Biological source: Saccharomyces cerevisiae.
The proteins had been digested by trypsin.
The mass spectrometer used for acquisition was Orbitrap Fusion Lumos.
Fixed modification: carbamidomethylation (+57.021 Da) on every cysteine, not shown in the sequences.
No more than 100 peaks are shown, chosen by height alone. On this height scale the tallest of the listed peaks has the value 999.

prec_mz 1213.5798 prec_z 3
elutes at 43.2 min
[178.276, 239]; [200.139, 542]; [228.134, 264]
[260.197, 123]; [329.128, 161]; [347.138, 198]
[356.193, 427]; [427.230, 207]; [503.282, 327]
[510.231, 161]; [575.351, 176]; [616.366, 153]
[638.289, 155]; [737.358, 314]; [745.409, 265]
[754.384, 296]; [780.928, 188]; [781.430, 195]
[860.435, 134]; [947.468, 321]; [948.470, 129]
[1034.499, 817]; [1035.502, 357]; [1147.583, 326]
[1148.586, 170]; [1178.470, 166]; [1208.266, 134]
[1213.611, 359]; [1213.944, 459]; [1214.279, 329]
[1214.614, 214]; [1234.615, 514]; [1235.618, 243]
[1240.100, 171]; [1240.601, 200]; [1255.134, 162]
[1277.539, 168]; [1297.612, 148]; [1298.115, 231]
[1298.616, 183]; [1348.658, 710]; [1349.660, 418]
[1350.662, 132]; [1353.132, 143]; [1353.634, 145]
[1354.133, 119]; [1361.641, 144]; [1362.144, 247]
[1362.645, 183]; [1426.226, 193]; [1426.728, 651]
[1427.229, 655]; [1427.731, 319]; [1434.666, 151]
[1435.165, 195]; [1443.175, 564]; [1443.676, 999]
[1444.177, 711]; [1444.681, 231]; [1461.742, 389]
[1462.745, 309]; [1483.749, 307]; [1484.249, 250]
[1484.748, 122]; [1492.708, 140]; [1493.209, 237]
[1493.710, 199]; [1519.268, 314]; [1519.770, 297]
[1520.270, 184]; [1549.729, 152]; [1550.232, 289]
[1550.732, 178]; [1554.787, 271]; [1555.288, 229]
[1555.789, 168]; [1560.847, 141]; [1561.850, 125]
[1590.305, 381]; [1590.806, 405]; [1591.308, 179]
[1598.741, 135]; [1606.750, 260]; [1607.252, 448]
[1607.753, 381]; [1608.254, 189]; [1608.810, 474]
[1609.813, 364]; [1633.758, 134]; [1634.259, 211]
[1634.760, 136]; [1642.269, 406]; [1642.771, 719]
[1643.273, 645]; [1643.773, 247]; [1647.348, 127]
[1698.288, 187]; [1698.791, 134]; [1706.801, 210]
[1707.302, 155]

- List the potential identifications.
  NLQANNVYQDNERDQEVFLNSLSSDEINELK (firm)

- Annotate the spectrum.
  200.14 -> a2 | 228.13 -> b2 | 260.20 -> y2 | 356.19 -> b3 | 427.23 -> b4 | 503.28 -> y4 | 616.37 -> y5 | 638.29 -> b6-17 | 737.36 -> b7-17 | 745.41 -> y6 | 754.38 -> b7 | 860.44 -> y7 | 947.47 -> y8 | 948.47 -> y8 isotope | 1034.50 -> y9 | 1035.50 -> y9 isotope | 1147.58 -> y10 | 1148.59 -> y10 isotope | 1234.62 -> y11 | 1235.62 -> y11 isotope | 1240.10 -> y21^2+ | 1240.60 -> y21^2+ isotope | 1297.61 -> y22^2+ | 1298.12 -> y22^2+ isotope | 1298.62 -> y22^2+ 2nd isotope | 1348.66 -> y12 | 1349.66 -> y12 isotope | 1350.66 -> y12 2nd isotope | 1353.13 -> y23-17^2+ | 1353.63 -> y23-17^2+ isotope | 1354.13 -> y23-17^2+ 2nd isotope | 1361.64 -> y23^2+ | 1362.14 -> y23^2+ isotope | 1362.65 -> y23^2+ 2nd isotope | 1434.67 -> y24-17^2+ | 1435.17 -> y24-17^2+ isotope | 1443.18 -> y24^2+ | 1443.68 -> y24^2+ isotope | 1444.18 -> y24^2+ 2nd isotope | 1444.68 -> y24^2+ 3rd isotope | 1461.74 -> y13 | 1462.75 -> y13 isotope | 1492.71 -> y25^2+ | 1493.21 -> y25^2+ isotope | 1493.71 -> y25^2+ 2nd isotope | 1549.73 -> y26^2+ | 1550.23 -> y26^2+ isotope | 1550.73 -> y26^2+ 2nd isotope | 1606.75 -> y27^2+ | 1607.25 -> y27^2+ isotope | 1607.75 -> y27^2+ 2nd isotope | 1608.25 -> y27^2+ 3rd isotope | 1608.81 -> y14 | 1609.81 -> y14 isotope | 1633.76 -> y28-17^2+ | 1634.26 -> y28-17^2+ isotope | 1634.76 -> y28-17^2+ 2nd isotope | 1642.27 -> y28^2+ | 1642.77 -> y28^2+ isotope | 1643.27 -> y28^2+ 2nd isotope | 1643.77 -> y28^2+ 3rd isotope

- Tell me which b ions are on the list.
  b2, b3, b4 and b7.

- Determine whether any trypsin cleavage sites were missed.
  Missed cleavages: 1; C-terminal to R13.

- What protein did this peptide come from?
  DNA replication licensing factor MCM6 (MCM6, P53091), residues 487 to 517.

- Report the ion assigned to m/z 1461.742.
  m/z 1461.742: y13, the last 13 residues (LNSLSSDEINELK), charge 1+.